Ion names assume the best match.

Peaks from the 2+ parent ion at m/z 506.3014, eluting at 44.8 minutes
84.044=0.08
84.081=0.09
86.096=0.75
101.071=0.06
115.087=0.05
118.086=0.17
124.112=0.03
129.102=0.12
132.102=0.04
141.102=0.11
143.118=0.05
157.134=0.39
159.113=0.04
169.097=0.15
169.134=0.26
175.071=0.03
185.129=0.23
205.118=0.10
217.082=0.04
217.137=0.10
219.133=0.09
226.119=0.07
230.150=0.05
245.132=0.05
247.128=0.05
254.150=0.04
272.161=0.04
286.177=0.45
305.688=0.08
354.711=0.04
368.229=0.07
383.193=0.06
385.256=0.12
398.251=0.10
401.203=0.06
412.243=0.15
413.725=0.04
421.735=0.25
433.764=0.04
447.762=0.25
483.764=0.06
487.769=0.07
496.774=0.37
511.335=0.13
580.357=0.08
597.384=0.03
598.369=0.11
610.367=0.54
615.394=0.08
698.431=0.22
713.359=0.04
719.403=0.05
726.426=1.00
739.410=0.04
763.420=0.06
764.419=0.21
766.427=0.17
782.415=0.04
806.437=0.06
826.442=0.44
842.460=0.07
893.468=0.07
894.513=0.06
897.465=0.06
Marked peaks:
ion	m/z
y1	118.086
y3	286.177
b3	398.251
b4	511.335
b5	598.369
b6	726.426
b7(2+)	412.243
b8	894.513
b8(2+)	447.762
b5-18	580.357
b6-18(2+)	354.711
a6	698.431
Imm-Q-17	84.044
Imm-L/I	86.096
Imm-Q	101.071
Candidate: RQILSQPAV
Match probability: 0.99
Monoisotopic mass: 1010.5873 Da
Precursor error: +1.0 ppm
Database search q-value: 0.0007
Residues the ladder does not order: R1-I3

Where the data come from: Taxon: Homo sapiens. Sample conditions: run type: fraction series; strain: SK-N-MC expressing HLA-A*02:01; material: cells; health: Ewing sarcoma; treatment: interferon gamma; dose: 100 IU/mL; time: 24 h; extract: HLA class I peptides (bb7.2 immunoprecipitation); fraction: 5. Undigested sample; no protease applied. Fragment spectra were generated by HCD and measured on Orbitrap Fusion.